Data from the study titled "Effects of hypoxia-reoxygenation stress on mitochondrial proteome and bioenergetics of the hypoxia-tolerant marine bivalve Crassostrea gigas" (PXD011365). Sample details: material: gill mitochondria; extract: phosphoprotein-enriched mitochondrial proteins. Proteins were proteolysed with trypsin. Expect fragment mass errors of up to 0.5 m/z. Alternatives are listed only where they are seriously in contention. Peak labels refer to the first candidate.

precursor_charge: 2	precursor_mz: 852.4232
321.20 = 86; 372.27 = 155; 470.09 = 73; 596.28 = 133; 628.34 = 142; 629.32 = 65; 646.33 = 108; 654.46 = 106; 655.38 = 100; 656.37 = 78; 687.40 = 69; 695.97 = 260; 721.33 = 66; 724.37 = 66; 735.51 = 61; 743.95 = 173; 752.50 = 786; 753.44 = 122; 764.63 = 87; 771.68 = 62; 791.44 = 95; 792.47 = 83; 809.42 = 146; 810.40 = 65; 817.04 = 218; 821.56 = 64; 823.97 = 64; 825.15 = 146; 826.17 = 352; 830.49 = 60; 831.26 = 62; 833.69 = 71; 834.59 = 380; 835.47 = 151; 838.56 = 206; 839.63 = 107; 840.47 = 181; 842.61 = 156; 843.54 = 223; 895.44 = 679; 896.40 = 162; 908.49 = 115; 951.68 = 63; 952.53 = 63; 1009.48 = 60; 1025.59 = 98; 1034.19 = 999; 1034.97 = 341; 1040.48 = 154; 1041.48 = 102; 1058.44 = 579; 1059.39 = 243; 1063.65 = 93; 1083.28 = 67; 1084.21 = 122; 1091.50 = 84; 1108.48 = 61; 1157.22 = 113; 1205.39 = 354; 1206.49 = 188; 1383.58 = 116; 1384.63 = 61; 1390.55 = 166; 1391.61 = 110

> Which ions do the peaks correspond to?
321.20 [y3+] | 596.28 [y5+] | 724.37 [y6+] | 895.44 [y8+] | 1058.44 [y9+] | 1205.39 [y10+] | 1390.55 [y12+] | 695.97 [y12++] | 752.50 [y13++] | 646.33 [b6+] | 809.42 [b7+] | 1108.48 [b10+] | 1383.58 [b12+] | 1040.48 [y9-H2O+] | 628.34 [b6-H2O+] | 791.44 [b7-H2O+] | 1091.50 [b10-NH3+] | 843.54 [parent-H2O++] | 810.40 [b7+ M+1] | 896.40 [y8+ M+1] | 1059.39 [y9+ M+1] | 1206.49 [y10+ M+1] | 1384.63 [b12+ M+1] | 1391.61 [y12+ M+1]

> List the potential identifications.
SLIGQFYGNQFQSSK
Confidence: very strong, 99%
Could also be: none